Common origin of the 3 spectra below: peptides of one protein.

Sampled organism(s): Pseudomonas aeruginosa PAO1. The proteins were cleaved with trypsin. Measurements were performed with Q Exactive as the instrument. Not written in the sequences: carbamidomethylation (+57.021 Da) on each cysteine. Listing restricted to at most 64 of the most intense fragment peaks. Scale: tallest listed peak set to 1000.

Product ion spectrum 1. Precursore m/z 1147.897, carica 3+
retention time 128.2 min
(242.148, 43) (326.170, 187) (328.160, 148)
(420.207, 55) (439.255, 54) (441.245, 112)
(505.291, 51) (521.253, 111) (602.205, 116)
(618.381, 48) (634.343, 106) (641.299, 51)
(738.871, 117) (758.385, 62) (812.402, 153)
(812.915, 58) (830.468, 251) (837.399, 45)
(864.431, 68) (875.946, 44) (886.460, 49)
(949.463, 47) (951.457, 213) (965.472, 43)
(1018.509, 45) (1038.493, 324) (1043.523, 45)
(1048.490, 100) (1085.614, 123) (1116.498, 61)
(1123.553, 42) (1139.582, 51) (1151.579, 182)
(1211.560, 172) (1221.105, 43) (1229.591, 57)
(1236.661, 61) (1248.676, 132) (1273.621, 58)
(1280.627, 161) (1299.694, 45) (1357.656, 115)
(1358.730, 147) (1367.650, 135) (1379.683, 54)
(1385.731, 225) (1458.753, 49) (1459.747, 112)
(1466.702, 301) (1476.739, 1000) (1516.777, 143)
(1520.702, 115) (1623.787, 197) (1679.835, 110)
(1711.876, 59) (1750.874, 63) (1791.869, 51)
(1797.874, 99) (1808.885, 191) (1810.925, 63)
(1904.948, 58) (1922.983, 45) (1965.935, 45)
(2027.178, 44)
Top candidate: AQQLSMVDNELQYLGQFPVELSSTELTTDGK 99%
Fragment ions: internal-QL at 242.148; internal-PVE at 326.170; b3 at 328.160; y4 at 420.207; internal-PVEL at 439.255; b4 at 441.245; y5 at 521.253; y6 at 634.343; b6-H2O at 641.299; y14^2 at 738.871; b7 at 758.385; y15^2 at 812.402; y8 at 864.431; y9 at 951.457; y10 at 1038.493; b10 at 1116.498; y11 at 1151.579; b11-H2O at 1211.560; b11 at 1229.591; y12 at 1280.627; b12 at 1357.656; y13 at 1379.683; y14-H2O at 1458.753; y14 at 1476.739; b13 at 1520.702; y15 at 1623.787; y17-NH3 at 1791.869; y17 at 1808.885; y18-NH3 at 1904.948; b17 at 1965.935
Probably mixed in: VGELFAYMHYGVVPDILSSAK (2+), giving y6 at 618.381; b9 at 1048.490; y11 at 1085.614; y12 at 1248.676; b12 at 1367.650; y13 at 1385.731; b13 at 1466.702; y14 at 1516.777; y15 at 1679.835; y16 at 1750.874

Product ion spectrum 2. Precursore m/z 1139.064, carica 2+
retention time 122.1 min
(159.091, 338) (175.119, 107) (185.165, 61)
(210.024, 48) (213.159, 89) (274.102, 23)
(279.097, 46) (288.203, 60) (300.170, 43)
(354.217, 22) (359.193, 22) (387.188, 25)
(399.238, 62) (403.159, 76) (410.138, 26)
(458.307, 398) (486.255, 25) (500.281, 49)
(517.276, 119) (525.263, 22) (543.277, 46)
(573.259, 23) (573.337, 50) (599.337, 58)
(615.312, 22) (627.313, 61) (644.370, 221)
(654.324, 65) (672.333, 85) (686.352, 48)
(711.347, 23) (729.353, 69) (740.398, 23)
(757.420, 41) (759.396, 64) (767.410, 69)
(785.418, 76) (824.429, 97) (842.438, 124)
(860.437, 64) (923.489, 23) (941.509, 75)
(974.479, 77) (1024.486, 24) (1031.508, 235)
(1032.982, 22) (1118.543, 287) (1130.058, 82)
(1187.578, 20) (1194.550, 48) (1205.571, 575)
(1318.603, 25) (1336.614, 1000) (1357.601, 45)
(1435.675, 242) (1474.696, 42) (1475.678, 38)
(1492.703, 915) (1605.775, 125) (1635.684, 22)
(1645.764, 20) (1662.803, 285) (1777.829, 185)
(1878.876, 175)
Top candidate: VLWTDGLGVMSSGNTDADGLLR 99%
Fragment ions: Imm-W at 159.091; y1 at 175.119; a2 at 185.165; b2 at 213.159; internal-TDG at 274.102; y2 at 288.203; internal-LW at 300.170; internal-TDGL at 387.188; b3 at 399.238; internal-WTD at 403.159; y4 at 458.307; b4 at 500.281; y5 at 573.337; b5 at 615.312; y6 at 644.370; b6-H2O at 654.324; b6 at 672.333; a7 at 757.420; y7 at 759.396; b7-H2O at 767.410; b7 at 785.418; b8-H2O at 824.429; b8 at 842.438; y8 at 860.437; b9-H2O at 923.489; b9 at 941.509; y9 at 974.479; y10 at 1031.508; y20^2 at 1032.982; y11 at 1118.543; p-H2O^2 at 1130.058; y12 at 1205.571; y13-H2O at 1318.603; y13 at 1336.614; y14 at 1435.675; y15-H2O at 1474.696; y15-NH3 at 1475.678; y15 at 1492.703; y16 at 1605.775; y17-NH3 at 1645.764; y17 at 1662.803; y18 at 1777.829; y19 at 1878.876

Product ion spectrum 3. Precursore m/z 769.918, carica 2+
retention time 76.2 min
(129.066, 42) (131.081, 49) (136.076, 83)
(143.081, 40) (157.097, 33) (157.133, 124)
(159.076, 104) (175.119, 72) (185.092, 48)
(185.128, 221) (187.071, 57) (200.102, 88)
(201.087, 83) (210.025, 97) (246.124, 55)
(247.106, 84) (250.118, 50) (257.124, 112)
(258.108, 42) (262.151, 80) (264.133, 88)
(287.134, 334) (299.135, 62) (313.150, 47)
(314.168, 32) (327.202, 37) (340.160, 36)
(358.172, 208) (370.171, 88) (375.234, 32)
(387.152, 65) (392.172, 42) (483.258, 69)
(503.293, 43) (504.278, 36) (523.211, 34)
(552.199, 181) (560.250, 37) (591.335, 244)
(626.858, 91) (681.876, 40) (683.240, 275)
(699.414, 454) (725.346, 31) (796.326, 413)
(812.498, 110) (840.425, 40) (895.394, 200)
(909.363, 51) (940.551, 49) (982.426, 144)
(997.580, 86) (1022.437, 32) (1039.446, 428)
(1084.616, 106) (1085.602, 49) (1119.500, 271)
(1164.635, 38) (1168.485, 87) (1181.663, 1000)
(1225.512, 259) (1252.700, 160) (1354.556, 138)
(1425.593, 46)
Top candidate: SAQAPSGQLPVQISR 99%
Fragment ions: a2 at 131.081; internal-PS-CO at 157.097; b2 at 159.076; y1 at 175.119; internal-PS at 185.092; internal-AQ at 200.102; y2 at 262.151; b3 at 287.134; internal-APSG at 313.150; b4-H2O at 340.160; b4 at 358.172; internal-PSGQ at 370.171; y3 at 375.234; internal-PSGQL at 483.258; y4 at 503.293; y11^2 at 591.335; y12^2 at 626.858; y13-H2O^2 at 681.876; y6 at 699.414; y7 at 812.498; b9 at 840.425; y8 at 940.551; y9 at 997.580; y10 at 1084.616; y11-NH3 at 1164.635; y11 at 1181.663; y12 at 1252.700
Probably mixed in: IAEGEGSVLMCCGR (2+), giving b2 at 185.128; b3 at 314.168; y3 at 392.172; y4 at 552.199; y5 at 683.240; y6 at 796.326; y7 at 895.394; y8 at 982.426; y9 at 1039.446; y10 at 1168.485; y11 at 1225.512; y12 at 1354.556; y13 at 1425.593

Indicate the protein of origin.
Alpha-2-macroglobulin homolog (PA4489, Q9HVT2).